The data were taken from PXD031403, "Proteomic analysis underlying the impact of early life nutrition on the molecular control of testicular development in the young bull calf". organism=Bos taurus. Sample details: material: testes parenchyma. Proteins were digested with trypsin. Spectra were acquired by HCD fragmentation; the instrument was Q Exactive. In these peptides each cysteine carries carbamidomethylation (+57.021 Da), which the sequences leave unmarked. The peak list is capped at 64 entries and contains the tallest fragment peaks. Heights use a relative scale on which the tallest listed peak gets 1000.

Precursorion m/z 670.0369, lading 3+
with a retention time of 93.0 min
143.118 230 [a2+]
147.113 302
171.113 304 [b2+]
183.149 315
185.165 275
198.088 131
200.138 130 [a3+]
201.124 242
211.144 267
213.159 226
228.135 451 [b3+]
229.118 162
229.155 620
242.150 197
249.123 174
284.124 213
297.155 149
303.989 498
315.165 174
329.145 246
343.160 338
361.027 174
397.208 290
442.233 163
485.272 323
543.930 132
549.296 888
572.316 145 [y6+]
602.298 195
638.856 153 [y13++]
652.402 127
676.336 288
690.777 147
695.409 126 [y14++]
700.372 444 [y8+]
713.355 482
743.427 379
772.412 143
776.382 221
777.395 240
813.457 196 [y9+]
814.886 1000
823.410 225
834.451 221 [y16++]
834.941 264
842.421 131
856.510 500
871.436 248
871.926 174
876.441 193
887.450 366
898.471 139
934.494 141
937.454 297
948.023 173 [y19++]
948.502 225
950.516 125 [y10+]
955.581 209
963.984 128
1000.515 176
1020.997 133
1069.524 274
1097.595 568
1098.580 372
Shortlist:
  LGGLDYLVLNHLGAAPAGTR (99%)
Modifications: none
Chemical formula: C90H146N26O26
Calculated mass: 2007.0902 Da
Precursor mass error: -0.6 ppm
Backbone bonds with an ion: 10 of 19
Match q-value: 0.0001
Species: Bos taurus
Apparently also in the isolation window: LGGSAVISLEGKPL (2+, m/z 670.89): y2+ (229.155); b4+ (315.165); b6+ (485.272); y7+ (743.427); y8+ (856.510); y9+ (955.581)